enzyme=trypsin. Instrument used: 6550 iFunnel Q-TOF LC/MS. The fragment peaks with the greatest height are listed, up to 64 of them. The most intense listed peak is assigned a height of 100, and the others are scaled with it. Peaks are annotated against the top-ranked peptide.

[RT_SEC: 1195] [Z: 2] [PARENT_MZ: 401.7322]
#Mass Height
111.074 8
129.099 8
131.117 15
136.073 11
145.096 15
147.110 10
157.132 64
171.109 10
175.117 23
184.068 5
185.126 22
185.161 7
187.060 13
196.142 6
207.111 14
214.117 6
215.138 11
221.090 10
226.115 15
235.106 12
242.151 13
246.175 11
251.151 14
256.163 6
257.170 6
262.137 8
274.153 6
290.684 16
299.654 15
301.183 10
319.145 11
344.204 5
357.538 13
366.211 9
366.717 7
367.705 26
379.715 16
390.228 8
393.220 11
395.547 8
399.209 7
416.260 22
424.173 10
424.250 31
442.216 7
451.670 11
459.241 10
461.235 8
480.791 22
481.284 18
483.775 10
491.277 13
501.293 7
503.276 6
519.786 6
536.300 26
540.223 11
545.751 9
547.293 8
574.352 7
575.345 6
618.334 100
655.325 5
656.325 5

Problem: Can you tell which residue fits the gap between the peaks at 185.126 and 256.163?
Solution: It works out to 71.037, which fits alanine (A) (residue mass 71.037).

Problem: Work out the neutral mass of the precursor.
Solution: 801.450 Da, from (m/z − 1.00728) × 2.

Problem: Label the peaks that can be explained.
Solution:
175.117 y1
416.260 y3
547.293 y4
274.153 y4^2
618.334 y5
366.211 y6^2
185.126 b2
256.163 b3
157.132 a2
393.220 parent-NH3^2

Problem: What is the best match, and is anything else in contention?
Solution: ALAMLQR - 0.98

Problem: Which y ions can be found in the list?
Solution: y1, y3, y4, y5 and y6.

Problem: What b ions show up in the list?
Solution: b2 and b3.